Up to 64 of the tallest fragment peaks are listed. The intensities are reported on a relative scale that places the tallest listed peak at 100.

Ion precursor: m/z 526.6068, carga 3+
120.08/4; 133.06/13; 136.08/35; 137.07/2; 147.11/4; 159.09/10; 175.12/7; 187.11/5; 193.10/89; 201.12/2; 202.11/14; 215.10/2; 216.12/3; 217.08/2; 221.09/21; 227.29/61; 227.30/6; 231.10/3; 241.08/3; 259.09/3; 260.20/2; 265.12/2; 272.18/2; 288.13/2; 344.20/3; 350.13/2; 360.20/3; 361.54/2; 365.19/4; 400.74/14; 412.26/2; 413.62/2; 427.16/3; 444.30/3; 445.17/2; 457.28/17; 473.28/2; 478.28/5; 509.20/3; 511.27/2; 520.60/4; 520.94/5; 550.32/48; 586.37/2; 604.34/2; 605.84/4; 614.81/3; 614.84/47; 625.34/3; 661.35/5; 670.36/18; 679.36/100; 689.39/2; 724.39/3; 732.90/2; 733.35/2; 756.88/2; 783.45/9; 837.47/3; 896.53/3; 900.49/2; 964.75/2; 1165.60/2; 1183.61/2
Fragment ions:
| m/z | ion |
|---|---|
| 175.12 | y1 |
| 444.30 | y3 |
| 344.20 | y5++ |
| 400.74 | y6++ |
| 457.28 | y7++ |
| 550.32 | y8++ |
| 614.84 | y9++ |
| 679.36 | y10++ |
| 221.09 | b2 |
| 350.13 | b3 |
| 670.36 | y5-NH3 |
| 783.45 | y6-NH3 |
| 896.53 | y7-NH3 |
| 605.84 | y9-H2O++ |
| 193.10 | a2 |
| 520.60 | precursor-H2O+++ |
| 231.10 | internal EE-CO |
| 241.08 | internal EE-H2O |
| 259.09 | internal EE |
| 427.16 | internal EEW-H2O |
| 445.17 | internal EEW |
| 136.08 | imm. Y |
| 159.09 | imm. W |
| 520.94 | precursor-H2O+++ isotope |
Plausible peptides: {"GYEEWLLNEIRR": 0.99}
Modified residues: none
Precursor mass error: -0.8 ppm
Matched intensity: 71%
Bonds covered: 8 of 11
Precursor neutral mass: 1576.799 Da
Order not shown by the fragments: G1-Y2, N8-E9, I10-R11

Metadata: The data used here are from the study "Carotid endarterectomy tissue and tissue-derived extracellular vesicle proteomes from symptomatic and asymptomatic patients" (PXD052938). The sample was taken from Homo sapiens. Tissue was pulverised and extracted in RIPA buffer. EVs were isolated by collagenase digestion, size exclusion chromatography and density gradient ultracentrifugation. Digestion used the PreOmics iST kit (Lys-C/trypsin). Label-free LC-MS/MS was run on an Orbitrap Exploris 480. Proteolysis: trypsin. Data were collected with HCD fragmentation on Orbitrap Exploris 480.